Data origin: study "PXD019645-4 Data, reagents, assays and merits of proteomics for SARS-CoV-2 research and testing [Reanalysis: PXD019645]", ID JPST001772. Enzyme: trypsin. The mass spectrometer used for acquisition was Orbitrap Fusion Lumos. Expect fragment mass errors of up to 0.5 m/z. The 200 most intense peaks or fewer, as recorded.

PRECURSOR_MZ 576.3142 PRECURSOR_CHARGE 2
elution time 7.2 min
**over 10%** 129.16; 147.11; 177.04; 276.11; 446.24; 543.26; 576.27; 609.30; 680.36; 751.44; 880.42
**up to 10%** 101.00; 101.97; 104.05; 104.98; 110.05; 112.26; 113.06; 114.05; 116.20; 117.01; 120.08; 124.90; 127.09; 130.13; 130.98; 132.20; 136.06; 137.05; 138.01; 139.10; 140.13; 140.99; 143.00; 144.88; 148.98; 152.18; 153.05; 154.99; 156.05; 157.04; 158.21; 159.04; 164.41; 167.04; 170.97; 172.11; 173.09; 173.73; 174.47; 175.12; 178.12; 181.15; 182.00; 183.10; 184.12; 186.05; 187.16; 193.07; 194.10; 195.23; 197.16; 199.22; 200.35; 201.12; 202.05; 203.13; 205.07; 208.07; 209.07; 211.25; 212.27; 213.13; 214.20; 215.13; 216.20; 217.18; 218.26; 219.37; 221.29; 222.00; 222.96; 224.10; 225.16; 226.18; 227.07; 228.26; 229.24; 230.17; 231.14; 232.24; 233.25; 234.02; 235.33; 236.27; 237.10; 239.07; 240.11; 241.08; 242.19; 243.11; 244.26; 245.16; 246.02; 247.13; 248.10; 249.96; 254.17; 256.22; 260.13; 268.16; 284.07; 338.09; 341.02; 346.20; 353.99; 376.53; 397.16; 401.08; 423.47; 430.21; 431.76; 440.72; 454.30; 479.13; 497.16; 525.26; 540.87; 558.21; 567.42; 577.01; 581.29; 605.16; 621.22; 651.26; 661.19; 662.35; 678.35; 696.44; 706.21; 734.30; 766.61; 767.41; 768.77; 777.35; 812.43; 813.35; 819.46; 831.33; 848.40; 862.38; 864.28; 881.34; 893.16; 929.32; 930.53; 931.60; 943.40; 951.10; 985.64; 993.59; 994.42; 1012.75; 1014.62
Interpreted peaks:
ion	m/z
y(1)	147.11
y(2)	260.13
y(3)	446.24
y(4)	543.26
y(5)	680.36
y(6)	751.44
y(7)	880.42
y(7)++	440.72
y(8)	993.59
y(9)++	540.87
b(4)	401.08
b(6)	609.30
y(1)-H2O	129.16
y(2)-H2O	242.19
y(2)-NH3	243.11
y(4)-H2O	525.26
b(3)-H2O	254.17
b(5)-H2O	454.30
a(6)	581.29
a(7)	678.35
precursor-H2O++	567.42
imm(H)	110.05
y(7) iso1	881.34
y(8) iso1	994.42
Proposed sequence: ASIEAHPWLK
Probability correct: 0.99
Mods: none; Intensity explained: 34%; Bond coverage: 9 of 9; Observed mass: 1150.614 Da; Stretches of unproven order: none